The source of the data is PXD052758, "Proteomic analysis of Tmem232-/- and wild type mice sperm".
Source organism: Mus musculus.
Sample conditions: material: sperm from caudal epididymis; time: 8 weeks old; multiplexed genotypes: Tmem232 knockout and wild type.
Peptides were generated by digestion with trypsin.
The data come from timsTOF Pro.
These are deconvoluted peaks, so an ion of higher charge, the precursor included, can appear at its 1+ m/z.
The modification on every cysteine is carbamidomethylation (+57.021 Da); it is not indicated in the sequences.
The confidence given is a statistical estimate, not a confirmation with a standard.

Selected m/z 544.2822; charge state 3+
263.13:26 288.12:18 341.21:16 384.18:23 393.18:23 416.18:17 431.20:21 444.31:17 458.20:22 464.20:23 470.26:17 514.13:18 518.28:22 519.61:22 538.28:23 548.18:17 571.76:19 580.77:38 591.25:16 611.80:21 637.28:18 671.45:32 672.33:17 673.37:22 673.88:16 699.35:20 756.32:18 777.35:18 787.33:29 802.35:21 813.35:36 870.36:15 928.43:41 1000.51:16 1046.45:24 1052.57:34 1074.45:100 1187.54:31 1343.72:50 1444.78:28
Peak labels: 671.45 y6, 1052.57 y9, 1343.72 y11, 1444.78 y12, 288.12 b3, 416.18 b7^2, 1074.45 b9, 1187.54 b10, 518.28 y9-17^2, 813.35 b7-18, 1046.45 a9, 538.28 parent-18^3, 470.26 ENII internal
Call: GETYKDHENIIIAK
Confidence: high
Not ruled out: none found
Modifications: none; Molecular formula: C72H115N19O24; Calculated mass: 1629.8362 Da; Intensity explained: 43%; Bond coverage: 7 of 13; Protein: Protein disulfide-isomerase (P4hb, P09103); Position in protein: 413-426; Protein's organism: Mus musculus; Stretches of unproven order: G1-E2, Y4-K5, D6-H7, I11-K14